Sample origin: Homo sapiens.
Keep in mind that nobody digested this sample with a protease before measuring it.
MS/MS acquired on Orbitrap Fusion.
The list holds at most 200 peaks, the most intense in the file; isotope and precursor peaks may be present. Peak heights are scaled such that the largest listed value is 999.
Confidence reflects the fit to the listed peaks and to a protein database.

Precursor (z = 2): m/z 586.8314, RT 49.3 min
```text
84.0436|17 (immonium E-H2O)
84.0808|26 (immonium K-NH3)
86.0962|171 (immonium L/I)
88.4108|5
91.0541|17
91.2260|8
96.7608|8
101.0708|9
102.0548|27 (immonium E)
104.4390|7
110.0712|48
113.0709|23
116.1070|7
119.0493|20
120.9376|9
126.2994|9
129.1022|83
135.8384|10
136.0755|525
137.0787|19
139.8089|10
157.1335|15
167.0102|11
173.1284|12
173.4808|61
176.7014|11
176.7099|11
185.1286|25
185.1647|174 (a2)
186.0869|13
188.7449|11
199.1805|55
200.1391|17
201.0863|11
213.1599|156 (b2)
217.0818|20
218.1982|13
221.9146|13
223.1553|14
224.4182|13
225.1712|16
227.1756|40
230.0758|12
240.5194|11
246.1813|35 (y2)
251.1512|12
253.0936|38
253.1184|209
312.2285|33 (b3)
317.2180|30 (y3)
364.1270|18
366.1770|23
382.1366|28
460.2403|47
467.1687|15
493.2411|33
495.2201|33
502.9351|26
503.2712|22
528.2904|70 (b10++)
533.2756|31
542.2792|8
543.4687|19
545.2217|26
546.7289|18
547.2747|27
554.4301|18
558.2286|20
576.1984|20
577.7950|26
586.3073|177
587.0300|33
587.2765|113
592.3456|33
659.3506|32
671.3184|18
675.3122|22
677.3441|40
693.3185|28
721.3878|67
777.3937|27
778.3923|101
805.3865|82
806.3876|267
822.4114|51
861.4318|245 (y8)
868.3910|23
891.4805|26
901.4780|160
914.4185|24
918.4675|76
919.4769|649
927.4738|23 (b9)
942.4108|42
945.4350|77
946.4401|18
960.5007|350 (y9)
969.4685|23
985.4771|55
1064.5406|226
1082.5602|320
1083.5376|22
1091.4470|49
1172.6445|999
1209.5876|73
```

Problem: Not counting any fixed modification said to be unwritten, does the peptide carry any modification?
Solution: Nope.

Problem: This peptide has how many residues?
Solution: Residues: 11.

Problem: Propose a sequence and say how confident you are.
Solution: VLVSEDNVAKV, 0.95

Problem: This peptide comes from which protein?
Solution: Tyrosine-protein kinase CSK (CSK, P41240), residues 320 to 330.